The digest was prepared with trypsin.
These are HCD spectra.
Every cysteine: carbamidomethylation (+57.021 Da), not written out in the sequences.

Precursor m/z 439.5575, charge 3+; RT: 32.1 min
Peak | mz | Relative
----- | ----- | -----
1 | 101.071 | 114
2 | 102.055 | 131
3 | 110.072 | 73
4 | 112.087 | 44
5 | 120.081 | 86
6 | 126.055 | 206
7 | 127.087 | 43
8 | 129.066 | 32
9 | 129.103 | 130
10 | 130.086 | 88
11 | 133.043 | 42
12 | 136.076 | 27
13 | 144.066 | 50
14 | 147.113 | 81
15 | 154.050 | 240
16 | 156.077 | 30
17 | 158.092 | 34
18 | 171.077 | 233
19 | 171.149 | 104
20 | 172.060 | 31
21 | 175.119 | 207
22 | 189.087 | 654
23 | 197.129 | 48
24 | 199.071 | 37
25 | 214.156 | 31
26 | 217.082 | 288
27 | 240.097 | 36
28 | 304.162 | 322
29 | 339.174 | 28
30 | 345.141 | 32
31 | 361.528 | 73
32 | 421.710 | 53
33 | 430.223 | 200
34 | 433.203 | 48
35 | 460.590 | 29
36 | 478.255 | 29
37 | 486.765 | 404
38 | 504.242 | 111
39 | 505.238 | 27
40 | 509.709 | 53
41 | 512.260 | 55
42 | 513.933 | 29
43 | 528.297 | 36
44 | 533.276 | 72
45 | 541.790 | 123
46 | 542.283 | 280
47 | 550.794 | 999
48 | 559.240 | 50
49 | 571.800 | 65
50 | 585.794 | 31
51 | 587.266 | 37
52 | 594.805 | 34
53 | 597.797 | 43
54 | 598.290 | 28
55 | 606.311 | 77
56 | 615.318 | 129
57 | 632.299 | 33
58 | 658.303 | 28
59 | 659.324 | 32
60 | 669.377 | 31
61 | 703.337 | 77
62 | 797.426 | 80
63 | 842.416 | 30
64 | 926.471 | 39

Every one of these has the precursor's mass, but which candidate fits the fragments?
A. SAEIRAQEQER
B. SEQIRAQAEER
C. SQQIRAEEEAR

(B)

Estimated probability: 99%
What each peak is: [(175.119, "y1"), (304.162, "y2"), (433.203, "y3"), (504.242, "y4"), (632.299, "y5"), (703.337, "y6"), (430.223, "y7²⁺"), (486.765, "y8²⁺"), (550.794, "y9²⁺"), (615.318, "y10²⁺"), (217.082, "b2"), (345.141, "b3"), (158.092, "y1-NH3"), (842.416, "y7-NH3"), (421.710, "y7-NH3²⁺"), (478.255, "y8-NH3²⁺"), (541.790, "y9-H2O²⁺"), (542.283, "y9-NH3²⁺"), (606.311, "y10-H2O²⁺"), (199.071, "b2-H2O"), (189.087, "a2"), (101.071, "imm. Q"), (102.055, "imm. E"), (112.087, "imm. R-NH3")]